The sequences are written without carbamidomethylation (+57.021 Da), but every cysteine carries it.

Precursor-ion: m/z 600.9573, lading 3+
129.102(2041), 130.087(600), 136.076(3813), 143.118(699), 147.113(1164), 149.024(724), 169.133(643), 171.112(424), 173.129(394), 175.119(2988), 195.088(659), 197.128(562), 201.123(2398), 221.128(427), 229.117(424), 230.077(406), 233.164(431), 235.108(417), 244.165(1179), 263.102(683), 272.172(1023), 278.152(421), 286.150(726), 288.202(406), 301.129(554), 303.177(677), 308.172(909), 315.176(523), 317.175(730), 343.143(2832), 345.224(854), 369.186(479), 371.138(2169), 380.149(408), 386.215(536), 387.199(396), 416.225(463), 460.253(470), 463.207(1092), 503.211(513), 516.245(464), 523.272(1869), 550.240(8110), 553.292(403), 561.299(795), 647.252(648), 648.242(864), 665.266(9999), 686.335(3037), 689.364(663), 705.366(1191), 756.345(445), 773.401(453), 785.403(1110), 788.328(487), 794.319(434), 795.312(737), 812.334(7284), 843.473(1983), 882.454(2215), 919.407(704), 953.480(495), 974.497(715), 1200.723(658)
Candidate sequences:
  IGHWFDYPVYHNPR (secure, 99%)
Chemical formula: C87H113N23O20 | Calculated monoisotopic mass: 1799.8532 Da | Intensity explained: 24% | Bond coverage: 10 of 13
What each peak is: 136.076 [Y immonium] | 686.335 [y5] | 175.119 [y1] | 882.454 [y7] | 523.272 [y4] | 785.403 [y6] | 272.172 [y2] | 308.172 [b3] | 919.407 [b7] | 143.118 [a2] | 386.215 [y3] | 369.186 [y3-NH3] | 756.345 [b6] | 171.112 [b2]

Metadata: The sample material stems from Schistosoma mansoni. Recorded for this sample: material: male head; time: adult, 45 days after mouse infection; sex: male. The sample was digested using trypsin.